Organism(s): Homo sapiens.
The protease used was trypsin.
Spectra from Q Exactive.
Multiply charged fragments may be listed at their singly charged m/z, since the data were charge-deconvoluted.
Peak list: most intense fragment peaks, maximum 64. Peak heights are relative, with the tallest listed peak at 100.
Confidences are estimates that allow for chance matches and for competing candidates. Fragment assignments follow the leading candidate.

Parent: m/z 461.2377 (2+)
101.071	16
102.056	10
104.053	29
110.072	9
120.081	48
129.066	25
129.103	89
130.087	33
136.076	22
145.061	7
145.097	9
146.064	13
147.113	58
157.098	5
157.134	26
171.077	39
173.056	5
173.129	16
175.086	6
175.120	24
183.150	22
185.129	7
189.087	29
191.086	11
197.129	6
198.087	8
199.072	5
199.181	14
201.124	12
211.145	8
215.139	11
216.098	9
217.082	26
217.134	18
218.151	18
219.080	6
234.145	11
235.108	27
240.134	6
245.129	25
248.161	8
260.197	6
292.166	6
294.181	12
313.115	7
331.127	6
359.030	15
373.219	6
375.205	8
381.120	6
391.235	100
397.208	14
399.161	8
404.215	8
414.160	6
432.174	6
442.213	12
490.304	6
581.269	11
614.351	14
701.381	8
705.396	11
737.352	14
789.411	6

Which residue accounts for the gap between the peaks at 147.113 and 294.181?
The gap is 147.068, which matches phenylalanine (F), residue mass 147.068.

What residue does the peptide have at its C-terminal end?
K, lysine.

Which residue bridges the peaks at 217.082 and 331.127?
The distance between the peaks is 114.045, which fits the residue mass of asparagine (N), 114.043.

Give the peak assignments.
[(147.113, "y_1"), (294.181, "y_2"), (391.235, "y_3"), (490.304, "y_4"), (705.396, "y_6"), (217.082, "b_2"), (331.127, "b_3"), (432.174, "b_4"), (129.103, "y_1-H2O"), (130.087, "y_1-NH3"), (199.072, "b_2-H2O"), (313.115, "b_3-H2O"), (414.160, "b_4-H2O"), (189.087, "a_2"), (120.081, "immonium F")]

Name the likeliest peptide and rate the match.
TDNTVPFK
Match probability: 99%

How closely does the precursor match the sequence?
A theoretical m/z of 461.2374 puts the error at +0.5 ppm.

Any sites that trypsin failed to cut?
No, none.